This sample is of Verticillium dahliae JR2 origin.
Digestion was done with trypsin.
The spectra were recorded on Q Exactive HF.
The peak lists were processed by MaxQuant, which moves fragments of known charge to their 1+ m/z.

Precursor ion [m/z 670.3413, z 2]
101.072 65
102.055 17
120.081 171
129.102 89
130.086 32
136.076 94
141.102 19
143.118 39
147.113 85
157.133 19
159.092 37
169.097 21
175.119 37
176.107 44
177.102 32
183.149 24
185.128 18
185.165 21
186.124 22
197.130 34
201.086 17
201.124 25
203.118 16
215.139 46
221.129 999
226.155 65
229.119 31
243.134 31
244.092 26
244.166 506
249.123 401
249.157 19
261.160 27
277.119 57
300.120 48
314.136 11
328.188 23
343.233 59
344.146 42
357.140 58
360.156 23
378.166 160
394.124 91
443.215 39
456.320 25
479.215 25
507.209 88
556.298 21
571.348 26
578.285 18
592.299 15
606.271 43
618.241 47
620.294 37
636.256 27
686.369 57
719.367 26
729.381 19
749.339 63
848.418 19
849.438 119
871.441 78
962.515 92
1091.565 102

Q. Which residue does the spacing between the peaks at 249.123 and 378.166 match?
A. Between the peaks lies a gap of 129.043, matching glutamate (E), for which the residue mass is 129.043.

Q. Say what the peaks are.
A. 147.113 y1; 244.166 y2; 343.233 y3; 456.320 y4; 571.348 y5; 686.369 y6; 849.438 y7; 962.515 y8; 1091.565 y9; 249.123 b2; 378.166 b3; 129.102 y1-18; 130.086 y1-17; 226.155 y2-18; 360.156 b3-18; 221.129 a2; 197.130 internal VP; 201.124 internal DL-28; 215.139 internal EL-28; 229.119 internal DL; 243.134 internal EL; 277.119 internal FE; 328.188 internal DLV; 344.146 internal DDL; 394.124 internal YDD; 443.215 internal DDLV; 507.209 internal LYDD; 102.055 Imm-E; 120.081 Imm-F; 136.076 Imm-Y

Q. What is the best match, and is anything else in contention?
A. TFELYDDLVPK (prob. 99%)

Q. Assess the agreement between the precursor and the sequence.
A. The calculated value is m/z 670.3426, and the resulting error is -2.0 ppm.

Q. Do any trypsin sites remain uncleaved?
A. There are none.

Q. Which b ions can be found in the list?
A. b2 and b3.